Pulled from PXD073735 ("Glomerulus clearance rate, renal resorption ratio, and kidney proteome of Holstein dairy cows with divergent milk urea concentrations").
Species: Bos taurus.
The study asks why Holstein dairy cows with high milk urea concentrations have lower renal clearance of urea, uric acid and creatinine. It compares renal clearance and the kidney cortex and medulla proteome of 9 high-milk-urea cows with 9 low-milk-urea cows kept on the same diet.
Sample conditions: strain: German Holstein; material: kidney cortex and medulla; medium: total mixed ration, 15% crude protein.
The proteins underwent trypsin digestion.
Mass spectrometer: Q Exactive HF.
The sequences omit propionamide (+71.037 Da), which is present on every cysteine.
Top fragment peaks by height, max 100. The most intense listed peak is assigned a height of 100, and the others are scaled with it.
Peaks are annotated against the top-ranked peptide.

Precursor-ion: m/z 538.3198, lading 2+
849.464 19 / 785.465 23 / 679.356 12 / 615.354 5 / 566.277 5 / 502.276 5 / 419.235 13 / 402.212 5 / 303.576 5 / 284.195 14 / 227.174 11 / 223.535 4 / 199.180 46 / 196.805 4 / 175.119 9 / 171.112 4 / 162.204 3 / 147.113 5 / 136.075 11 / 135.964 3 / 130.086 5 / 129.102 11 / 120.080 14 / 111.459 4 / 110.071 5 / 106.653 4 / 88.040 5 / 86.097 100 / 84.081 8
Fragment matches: 175.119 is y1 +R | 419.235 is y3 +PF | 566.277 is y4 +M(ox) | 679.356 is y5 +L | 849.464 is y7 +GL | 227.174 is b2 +LL | 284.195 is b3 +G | 402.212 is y3-NH3 | 502.276 is y4-CH4SO | 615.354 is y5-CH4SO | 785.465 is y7-CH4SO | 199.180 is a2 | 171.112 is int LG | 86.097 is imm. L/I | 120.080 is imm. F
ID: LLGLLM(ox)PFR
Conf.: confident
Runners-up: n/a
Modifications: oxidation on M6; Formula: C51H86N12O11S; Calculated monoisotopic mass: 1074.6260 Da; Protein's organism: Bos taurus; Observed mass: 1074.625 Da